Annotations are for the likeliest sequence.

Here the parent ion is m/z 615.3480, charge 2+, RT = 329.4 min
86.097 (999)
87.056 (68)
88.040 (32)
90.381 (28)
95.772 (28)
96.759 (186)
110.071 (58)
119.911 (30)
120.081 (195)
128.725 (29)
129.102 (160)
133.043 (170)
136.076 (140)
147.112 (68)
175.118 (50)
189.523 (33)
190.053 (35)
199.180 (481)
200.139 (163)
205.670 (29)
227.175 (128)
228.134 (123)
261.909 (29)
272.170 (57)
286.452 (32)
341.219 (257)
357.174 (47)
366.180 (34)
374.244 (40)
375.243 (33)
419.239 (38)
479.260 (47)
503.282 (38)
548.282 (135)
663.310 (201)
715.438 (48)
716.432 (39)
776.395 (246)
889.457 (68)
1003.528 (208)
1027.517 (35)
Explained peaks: 175.118 is y1; 272.170 is y2; 419.239 is y3; 548.282 is y4; 663.310 is y5; 776.395 is y6; 1003.528 is y8; 227.175 is b2; 341.219 is b3; 199.180 is a2; 200.139 is internal-IN-CO; 228.134 is internal-IN; 86.097 is immonium L/I; 87.056 is immonium N; 88.040 is immonium D; 120.081 is immonium F
Suggested sequence: LINLLDEFPR
Confidence: 0.99
Mods: none; Calculated mass: 1228.6816 Da; Matched intensity: 69%; Precursor neutral mass: 1228.681 Da

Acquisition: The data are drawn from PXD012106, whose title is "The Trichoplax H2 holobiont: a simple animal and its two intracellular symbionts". This sample is of Trichoplax sp. H2 origin. Sample conditions: material: whole animals. Proteolysis was carried out with trypsin. For these measurements the instrument was Q Exactive and fragmentation was done by HCD.